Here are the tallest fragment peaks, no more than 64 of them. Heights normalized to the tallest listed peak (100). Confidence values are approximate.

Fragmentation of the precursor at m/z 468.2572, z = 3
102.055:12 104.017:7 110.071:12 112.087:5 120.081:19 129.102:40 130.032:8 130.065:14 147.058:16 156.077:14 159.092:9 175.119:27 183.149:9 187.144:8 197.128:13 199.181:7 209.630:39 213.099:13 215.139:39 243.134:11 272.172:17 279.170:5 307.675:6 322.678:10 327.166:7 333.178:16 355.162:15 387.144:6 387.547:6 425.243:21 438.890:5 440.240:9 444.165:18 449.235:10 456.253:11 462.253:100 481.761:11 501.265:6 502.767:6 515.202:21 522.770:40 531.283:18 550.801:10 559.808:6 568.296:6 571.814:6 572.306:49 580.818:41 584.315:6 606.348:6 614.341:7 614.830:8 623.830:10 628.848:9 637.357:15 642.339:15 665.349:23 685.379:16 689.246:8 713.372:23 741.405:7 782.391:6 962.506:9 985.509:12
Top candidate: ELVFRNPESRR, very strong, 99%
Calculated monoisotopic mass: 1401.7477 Da | Precursor mass error: +1.5 ppm | Explained intensity: 51% | Bonds covered: 6 of 10 | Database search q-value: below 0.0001 | Protein match: Dephospho-CoA kinase (coaE, B2UR38) | Protein's organism: Akkermansia muciniphila | Measured neutral mass: 1401.750 Da | Order taken from the database: F4-N6, P7-E8, S9-R10
Peaks accounted for:
102.055 12 a1
104.017 7 unassigned
110.071 12 unassigned
112.087 5 R-17 immonium
120.081 19 F immonium
129.102 40 unassigned
130.032 8 unassigned
130.065 14 unassigned
147.058 16 unassigned
156.077 14 unassigned
159.092 9 unassigned
175.119 27 y1
183.149 9 unassigned
187.144 8 unassigned
197.128 13 unassigned
199.181 7 unassigned
209.630 39 y3^2
213.099 13 unassigned
215.139 39 a2
243.134 11 b2
272.172 17 unassigned
279.170 5 unassigned
307.675 6 unassigned
322.678 10 y5^2
327.166 7 unassigned
333.178 16 unassigned
355.162 15 unassigned
387.144 6 unassigned
387.547 6 y9^3
425.243 21 y10^3
438.890 5 unassigned
440.240 9 unassigned
444.165 18 unassigned
449.235 10 y7-17^2
456.253 11 unassigned
462.253 100 precursor-18^3
481.761 11 unassigned
501.265 6 unassigned
502.767 6 unassigned
515.202 21 unassigned
522.770 40 y8-17^2
531.283 18 y8^2
550.801 10 unassigned
559.808 6 unassigned
568.296 6 unassigned
571.814 6 y9-18^2
572.306 49 y9-17^2
580.818 41 y9^2
584.315 6 unassigned
606.348 6 unassigned
614.341 7 unassigned
614.830 8 b10^2
623.830 10 unassigned
628.848 9 y10-17^2
637.357 15 y10^2
642.339 15 unassigned
665.349 23 unassigned
685.379 16 unassigned
689.246 8 unassigned
713.372 23 unassigned
741.405 7 b6-18
782.391 6 unassigned
962.506 9 unassigned
985.509 12 b8

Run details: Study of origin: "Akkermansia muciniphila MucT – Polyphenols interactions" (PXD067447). The sample was sourced from Akkermansia muciniphila ATCC BAA-835. The sample: strain: MucT (ATCC BAA-835); material: cells; medium: basal medium; treatment: vehicle control; time: 12 h. Protein cleavage by trypsin. Mass spectrometer: Orbitrap Exploris 480. Fragmentation method: HCD.